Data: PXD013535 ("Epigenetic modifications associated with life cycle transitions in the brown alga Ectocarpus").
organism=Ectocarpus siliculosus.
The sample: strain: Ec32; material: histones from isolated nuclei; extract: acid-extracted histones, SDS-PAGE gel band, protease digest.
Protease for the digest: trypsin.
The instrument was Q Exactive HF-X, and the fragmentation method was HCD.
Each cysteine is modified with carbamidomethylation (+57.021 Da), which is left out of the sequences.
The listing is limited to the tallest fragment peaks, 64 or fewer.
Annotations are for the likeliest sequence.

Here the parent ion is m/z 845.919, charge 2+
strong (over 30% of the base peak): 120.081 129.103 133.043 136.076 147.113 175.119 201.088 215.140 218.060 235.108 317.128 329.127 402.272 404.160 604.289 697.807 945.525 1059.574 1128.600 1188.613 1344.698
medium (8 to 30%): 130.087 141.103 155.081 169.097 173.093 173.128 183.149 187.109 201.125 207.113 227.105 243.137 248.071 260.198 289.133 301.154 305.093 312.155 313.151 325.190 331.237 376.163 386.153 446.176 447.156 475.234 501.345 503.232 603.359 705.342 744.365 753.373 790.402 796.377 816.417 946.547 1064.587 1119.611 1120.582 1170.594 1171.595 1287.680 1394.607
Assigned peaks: 129.10 is y1-H2O | 130.09 is y1-NH3 | 133.04 is Imm-C(cam) | 147.11 is y1 | 169.10 is b2-H2O | 187.11 is b2 | 260.20 is y2 | 305.09 is internal SCG | 317.13 is internal CGV | 329.13 is b3-H2O | 331.24 is y3 | 376.16 is a4 | 386.15 is b4-H2O | 402.27 is y4 | 404.16 is b4 | 475.23 is a5 | 501.35 is y5 | 503.23 is b5 | 744.37 is y14-NH3^2+ | 796.38 is y15^2+ | 945.53 is y9 | 1059.57 is y10 | 1170.59 is y11-H2O | 1171.60 is y11-NH3 | 1188.61 is y11 | 1287.68 is y12 | 1344.70 is y13
Interpretation: VSCGVENTDDLVAALK
Confidence: confident
Modifications: only the fixed ones | Elemental formula: C70H119N19O27S | Share of listed intensity explained: 51% | Source protein: plant cystathionine gamma-synthase (CGL, D8LJS6) | Protein positions: 379-394 | Stretches of unproven order: T8-L11